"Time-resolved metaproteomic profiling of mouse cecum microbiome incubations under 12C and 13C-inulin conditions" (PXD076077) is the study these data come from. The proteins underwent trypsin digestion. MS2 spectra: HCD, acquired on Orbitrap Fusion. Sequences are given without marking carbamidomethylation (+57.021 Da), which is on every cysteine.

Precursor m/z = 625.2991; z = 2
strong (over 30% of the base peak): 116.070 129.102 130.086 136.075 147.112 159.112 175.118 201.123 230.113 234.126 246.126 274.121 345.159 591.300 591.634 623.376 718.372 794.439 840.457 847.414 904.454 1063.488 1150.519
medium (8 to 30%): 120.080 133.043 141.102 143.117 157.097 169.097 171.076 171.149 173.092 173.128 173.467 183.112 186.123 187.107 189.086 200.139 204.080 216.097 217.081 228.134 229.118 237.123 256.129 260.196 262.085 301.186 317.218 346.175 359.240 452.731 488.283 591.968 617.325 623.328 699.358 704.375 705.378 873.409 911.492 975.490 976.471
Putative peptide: VSSEETEEALR (very high)
Modifications: none | Explained intensity: 18% | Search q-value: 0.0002 | Observed mass: 1248.584 Da | Order not fixed by the main ion series: S3-E4, A9-L10
Peak labels:
* 159.112 = a2
* 169.097 = b2-H2O
* 175.118 = y1
* 187.107 = b2
* 256.129 = b3-H2O
* 359.240 = y3
* 488.283 = y4
* 617.325 = y5
* 718.372 = y6
* 847.414 = y7
* 1063.488 = y9
* 1150.519 = y10